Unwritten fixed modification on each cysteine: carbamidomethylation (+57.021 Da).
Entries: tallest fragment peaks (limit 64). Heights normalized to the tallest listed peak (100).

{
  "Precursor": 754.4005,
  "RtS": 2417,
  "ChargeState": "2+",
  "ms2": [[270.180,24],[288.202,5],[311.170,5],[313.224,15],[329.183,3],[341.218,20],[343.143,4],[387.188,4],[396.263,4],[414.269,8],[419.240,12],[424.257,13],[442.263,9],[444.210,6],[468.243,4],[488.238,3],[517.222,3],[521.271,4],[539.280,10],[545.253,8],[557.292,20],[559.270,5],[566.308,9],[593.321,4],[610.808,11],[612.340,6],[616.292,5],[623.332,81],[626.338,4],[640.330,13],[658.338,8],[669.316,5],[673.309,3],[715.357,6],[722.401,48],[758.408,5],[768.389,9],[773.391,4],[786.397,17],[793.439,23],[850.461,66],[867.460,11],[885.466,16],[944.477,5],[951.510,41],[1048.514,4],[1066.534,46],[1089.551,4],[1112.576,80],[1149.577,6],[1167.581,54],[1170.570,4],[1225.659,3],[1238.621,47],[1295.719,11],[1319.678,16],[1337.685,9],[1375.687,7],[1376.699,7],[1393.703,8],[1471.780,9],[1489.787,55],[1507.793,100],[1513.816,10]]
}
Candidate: LGVATDTGAVGFMIR, firm, 99%
Modified residues: none | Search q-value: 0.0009 | Source protein: ATP phosphoribosyltransferase regulatory subunit (CCNA_03627, A0A0H3CDV1) | Species: Caulobacter vibrioides
Peak annotations: {"1507.793": "prec+", "623.332": "y5+", "850.461": "y8+", "1167.581": "y11+", "722.401": "y6+", "1238.621": "y12+", "1066.534": "y10+", "951.510": "y9+", "270.180": "b3+", "793.439": "y7+", "557.292": "b6+", "341.218": "b4+", "786.397": "b9+", "1319.678": "y13-H2O+", "885.466": "b10+", "313.224": "a4+", "640.330": "b7-H2O+", "424.257": "b5-H2O+", "419.240": "y3+", "610.808": "y12-H2O++", "867.460": "b10-H2O+", "539.280": "b6-H2O+", "566.308": "y4+", "768.389": "b9-H2O+", "1337.685": "y13+", "442.263": "b5+", "658.338": "b7+", "414.269": "a5+", "1376.699": "y14-H2O+", "1149.577": "y11-H2O+", "715.357": "b8+", "288.202": "y2+", "1089.551": "b12+", "1048.514": "y10-H2O+", "387.188": "int(VATD)", "329.183": "int(GVAT)"}

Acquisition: Organism of origin: Caulobacter vibrioides NA1000. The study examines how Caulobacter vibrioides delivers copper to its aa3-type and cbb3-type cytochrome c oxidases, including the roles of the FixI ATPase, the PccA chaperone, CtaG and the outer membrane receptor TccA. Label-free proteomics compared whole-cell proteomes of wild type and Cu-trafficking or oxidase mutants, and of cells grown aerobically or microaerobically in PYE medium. Conditions of this sample: strain: NA1000; material: whole cells. Proteolysis: trypsin. Instrument for these spectra: timsTOF Pro.